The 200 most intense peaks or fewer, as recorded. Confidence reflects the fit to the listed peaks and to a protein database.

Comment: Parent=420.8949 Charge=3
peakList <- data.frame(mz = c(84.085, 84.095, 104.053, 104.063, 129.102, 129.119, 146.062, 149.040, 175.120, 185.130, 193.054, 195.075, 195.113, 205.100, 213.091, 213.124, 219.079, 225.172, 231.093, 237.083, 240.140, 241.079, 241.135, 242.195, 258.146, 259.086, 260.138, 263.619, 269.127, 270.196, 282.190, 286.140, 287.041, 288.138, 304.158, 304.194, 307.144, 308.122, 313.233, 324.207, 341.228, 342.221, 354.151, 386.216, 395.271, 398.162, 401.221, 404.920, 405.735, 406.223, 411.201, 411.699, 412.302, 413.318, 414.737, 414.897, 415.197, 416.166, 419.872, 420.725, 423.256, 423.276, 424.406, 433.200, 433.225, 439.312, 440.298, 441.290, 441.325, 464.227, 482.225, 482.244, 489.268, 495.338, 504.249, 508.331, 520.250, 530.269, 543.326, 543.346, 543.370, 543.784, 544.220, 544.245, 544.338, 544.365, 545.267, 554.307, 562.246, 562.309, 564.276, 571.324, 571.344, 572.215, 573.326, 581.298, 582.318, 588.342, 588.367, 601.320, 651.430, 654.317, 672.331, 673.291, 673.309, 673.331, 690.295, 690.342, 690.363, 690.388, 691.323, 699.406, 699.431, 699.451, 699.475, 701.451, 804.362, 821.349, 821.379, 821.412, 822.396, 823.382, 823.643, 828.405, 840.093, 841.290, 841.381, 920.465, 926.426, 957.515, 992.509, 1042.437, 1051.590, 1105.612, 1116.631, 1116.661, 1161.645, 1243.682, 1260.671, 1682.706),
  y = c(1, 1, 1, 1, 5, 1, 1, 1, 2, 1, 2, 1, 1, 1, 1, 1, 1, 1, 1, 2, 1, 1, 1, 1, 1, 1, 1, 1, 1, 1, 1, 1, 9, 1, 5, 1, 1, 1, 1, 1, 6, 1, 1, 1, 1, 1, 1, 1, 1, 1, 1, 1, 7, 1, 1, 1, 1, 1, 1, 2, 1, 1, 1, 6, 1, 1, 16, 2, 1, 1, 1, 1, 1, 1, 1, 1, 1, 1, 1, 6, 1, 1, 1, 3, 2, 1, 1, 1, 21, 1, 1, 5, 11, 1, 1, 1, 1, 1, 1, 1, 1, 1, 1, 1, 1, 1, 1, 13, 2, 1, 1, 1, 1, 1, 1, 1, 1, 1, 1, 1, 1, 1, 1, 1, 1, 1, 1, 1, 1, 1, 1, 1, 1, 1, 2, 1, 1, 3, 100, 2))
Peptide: RLAVMKEEER, high
Neutral mass: 1259.663 Da
Annotated peaks: 104.05 is immonium M, 175.12 is y1, 242.20 is a2, 270.20 is b2, 304.16 is y2, 313.23 is a3, 324.21 is b3-NH3, 341.23 is b3, 405.74 is b7-H2O++, 406.22 is b7-NH3++, 411.20 is y6++, 412.30 is a4, 414.74 is b7++, 414.90 is precursor-H2O+++, 415.20 is y3-H2O, 423.28 is b4-NH3, 433.20 is y3, 440.30 is b4, 543.35 is a5, 543.78 is b9++, 544.25 is y4-H2O, 554.31 is b5-NH3, 562.25 is y4, 571.34 is b5, 672.33 is y5-H2O, 673.31 is y5-NH3, 690.34 is y5, 699.43 is b6, 804.36 is y6-NH3, 821.38 is y6, 920.47 is y7, 957.52 is b8, 1260.67 is precursor

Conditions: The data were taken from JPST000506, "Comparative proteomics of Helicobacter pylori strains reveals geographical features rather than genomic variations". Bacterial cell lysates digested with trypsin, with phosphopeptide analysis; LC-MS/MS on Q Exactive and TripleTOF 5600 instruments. Sample details: organism: Helicobacter pylori. Enzyme used for proteolysis: trypsin.